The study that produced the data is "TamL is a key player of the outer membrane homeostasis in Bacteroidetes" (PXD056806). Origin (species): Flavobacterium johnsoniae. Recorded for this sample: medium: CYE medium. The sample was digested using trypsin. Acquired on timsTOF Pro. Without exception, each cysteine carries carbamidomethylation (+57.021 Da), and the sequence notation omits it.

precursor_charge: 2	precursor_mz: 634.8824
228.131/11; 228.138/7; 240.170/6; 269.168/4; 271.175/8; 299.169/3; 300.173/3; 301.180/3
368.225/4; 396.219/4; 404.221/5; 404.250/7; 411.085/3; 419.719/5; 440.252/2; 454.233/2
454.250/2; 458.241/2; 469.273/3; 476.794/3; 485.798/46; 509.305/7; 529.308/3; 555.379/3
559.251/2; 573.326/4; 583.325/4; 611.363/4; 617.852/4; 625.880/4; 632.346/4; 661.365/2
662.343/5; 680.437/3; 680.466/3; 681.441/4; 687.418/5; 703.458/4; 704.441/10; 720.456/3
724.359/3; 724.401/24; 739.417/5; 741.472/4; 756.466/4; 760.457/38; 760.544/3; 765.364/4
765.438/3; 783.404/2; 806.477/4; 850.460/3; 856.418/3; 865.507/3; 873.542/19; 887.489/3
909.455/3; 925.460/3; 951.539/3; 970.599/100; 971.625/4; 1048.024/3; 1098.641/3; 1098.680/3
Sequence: GLGAPIGSVLLGSK
How sure: 90%
Chemical formula: C57H101N15O17
Calculated monoisotopic mass: 1267.7500 Da
Observed mass: 1267.750 Da
Stretches of unproven order: G1-L2, G7-L10, L11-K14
Fragment matches: 970.599: y10; 485.798: y10(2+); 760.457: y8; 873.542: y9; 271.175: a4; 228.138: b3; 404.250: y4; 509.305: b6; 625.880: precursor-H2O(2+); 368.225: a5; 396.219: b5; 1098.641: y12; 476.794: y10-H2O(2+); 299.169: b4; 865.507: b10